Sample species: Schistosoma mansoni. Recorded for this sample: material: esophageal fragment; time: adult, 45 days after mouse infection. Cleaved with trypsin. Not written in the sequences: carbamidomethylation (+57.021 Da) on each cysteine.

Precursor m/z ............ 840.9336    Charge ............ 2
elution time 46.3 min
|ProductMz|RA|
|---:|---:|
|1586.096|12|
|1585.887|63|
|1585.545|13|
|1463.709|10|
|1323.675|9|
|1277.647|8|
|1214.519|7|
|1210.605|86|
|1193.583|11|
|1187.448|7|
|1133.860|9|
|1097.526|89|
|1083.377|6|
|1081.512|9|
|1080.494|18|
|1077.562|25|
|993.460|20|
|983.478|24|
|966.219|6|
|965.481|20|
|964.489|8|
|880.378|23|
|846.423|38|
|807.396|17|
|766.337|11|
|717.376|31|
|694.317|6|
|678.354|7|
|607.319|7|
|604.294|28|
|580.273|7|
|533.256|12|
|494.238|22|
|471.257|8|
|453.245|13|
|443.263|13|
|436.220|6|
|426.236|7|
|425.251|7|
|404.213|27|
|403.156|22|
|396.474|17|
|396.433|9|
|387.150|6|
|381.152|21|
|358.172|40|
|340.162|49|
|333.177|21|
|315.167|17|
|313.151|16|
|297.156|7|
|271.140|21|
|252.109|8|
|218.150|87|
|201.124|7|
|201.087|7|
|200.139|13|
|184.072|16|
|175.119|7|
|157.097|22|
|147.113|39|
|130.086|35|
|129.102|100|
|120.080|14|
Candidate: GVNSIINHELAEADAK (confidence 99%)
PTMs: none | Chemical formula: C71H117N21O26 | Calculated mass: 1679.8479 Da
Annotated peaks: a(2)+ = 129.10 | y(1)-NH3+ = 130.09 | y(1)+ = 147.11 | b(2)+ = 157.10 | y(2)-H2O+ = 200.14 | int AE = 201.09 | y(2)-NH3+ = 201.12 | y(2)+ = 218.15 | int NH = 252.11 | b(3)+ = 271.14 | y(3)-H2O+ = 315.17 | y(3)+ = 333.18 | b(4)-H2O+ = 340.16 | b(4)+ = 358.17 | int NHE = 381.15 | int AEAD = 387.15 | y(4)+ = 404.21 | a(5)+ = 443.26 | b(5)-H2O+ = 453.25 | b(5)+ = 471.26 | int INHE = 494.24 | y(5)+ = 533.26 | y(6)+ = 604.29 | y(7)+ = 717.38 | y(8)+ = 846.42 | b(9)+ = 964.49 | y(9)+ = 983.48 | b(10)+ = 1077.56 | y(10)-NH3+ = 1080.49 | y(10)+ = 1097.53 | y(11)-NH3+ = 1193.58 | y(11)+ = 1210.61 | b(12)+ = 1277.65 | b(14)+ = 1463.71